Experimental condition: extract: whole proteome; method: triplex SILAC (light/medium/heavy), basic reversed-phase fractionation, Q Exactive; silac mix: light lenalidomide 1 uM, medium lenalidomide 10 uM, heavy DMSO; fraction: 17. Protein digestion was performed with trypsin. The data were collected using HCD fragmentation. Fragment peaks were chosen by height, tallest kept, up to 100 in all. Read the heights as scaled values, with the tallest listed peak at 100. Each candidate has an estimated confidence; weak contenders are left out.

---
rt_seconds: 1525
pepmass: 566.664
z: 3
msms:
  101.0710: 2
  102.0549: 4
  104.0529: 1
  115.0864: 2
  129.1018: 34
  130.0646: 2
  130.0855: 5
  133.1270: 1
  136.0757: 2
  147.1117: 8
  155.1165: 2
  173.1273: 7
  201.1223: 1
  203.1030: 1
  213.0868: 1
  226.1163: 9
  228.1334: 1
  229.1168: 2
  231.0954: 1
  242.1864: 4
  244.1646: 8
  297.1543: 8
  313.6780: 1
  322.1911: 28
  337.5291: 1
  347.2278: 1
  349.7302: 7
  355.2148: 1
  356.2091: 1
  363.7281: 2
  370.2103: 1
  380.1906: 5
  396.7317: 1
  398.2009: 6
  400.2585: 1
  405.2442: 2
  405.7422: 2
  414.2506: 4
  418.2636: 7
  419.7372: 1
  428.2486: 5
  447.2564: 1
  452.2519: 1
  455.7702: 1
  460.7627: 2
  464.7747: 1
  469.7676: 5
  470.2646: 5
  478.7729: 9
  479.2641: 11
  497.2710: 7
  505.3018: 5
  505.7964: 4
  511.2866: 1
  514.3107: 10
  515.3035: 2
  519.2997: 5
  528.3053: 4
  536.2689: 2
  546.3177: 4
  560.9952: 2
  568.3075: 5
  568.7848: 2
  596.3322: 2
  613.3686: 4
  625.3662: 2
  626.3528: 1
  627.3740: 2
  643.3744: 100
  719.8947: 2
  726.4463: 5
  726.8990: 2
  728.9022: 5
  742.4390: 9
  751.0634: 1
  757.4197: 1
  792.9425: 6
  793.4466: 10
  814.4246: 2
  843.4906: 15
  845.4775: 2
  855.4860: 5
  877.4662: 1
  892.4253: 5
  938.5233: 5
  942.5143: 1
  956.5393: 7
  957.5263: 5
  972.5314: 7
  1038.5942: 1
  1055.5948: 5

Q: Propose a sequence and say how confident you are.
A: IKKEQVETVPQATVK [high]

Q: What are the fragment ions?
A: y1 = 147.1117; y3 = 347.2278; y4 = 418.2636; y5 = 546.3177; y6 = 643.3744; y6 2+ = 322.1911; y7 = 742.4390; y8 = 843.4906; y9 = 972.5314; y13 2+ = 728.9022; y14 2+ = 792.9425; b2 = 242.1864; b5 = 627.3740; b6 = 726.4463; b6 2+ = 363.7281; b7 = 855.4860; b7 2+ = 428.2486; b8 = 956.5393; b8 2+ = 478.7729; b9 = 1055.5948; b9 2+ = 528.3053; b13 2+ = 726.8990; y1-H2O = 129.1018; y1-NH3 = 130.0855; y4-H2O = 400.2585; y4-NH3 2+ = 201.1223; y6-H2O = 625.3662; y6-NH3 = 626.3528; y6-NH3 2+ = 313.6780; y13-H2O 2+ = 719.8947; b6-NH3 2+ = 355.2148; b7-NH3 2+ = 419.7372; b8-H2O = 938.5233; b8-H2O 2+ = 469.7676; b8-NH3 2+ = 470.2646; b9-NH3 = 1038.5942; b9-H2O 2+ = 519.2997; precursor-NH3 3+ = 560.9952; int ET-CO = 203.1030; int ET-H2O = 213.0868; int PQ = 226.1163; int QV = 228.1334; int VE = 229.1168; int ET = 231.0954; int PQA = 297.1543; int PQAT = 398.2009; int PQATV = 497.2710; imm Q = 101.0710; imm E = 102.0549; y14 2+ iso1 = 793.4466

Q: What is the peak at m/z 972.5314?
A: That peak, m/z 972.5314, is y9: the last 9 residues (ETVPQATVK), charge 1+.

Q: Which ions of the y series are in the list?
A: y1, y3, y4, y5, y6, y7, y8, y9, y13 and y14.

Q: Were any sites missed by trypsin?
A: Uncut after K2 and K3; total 2.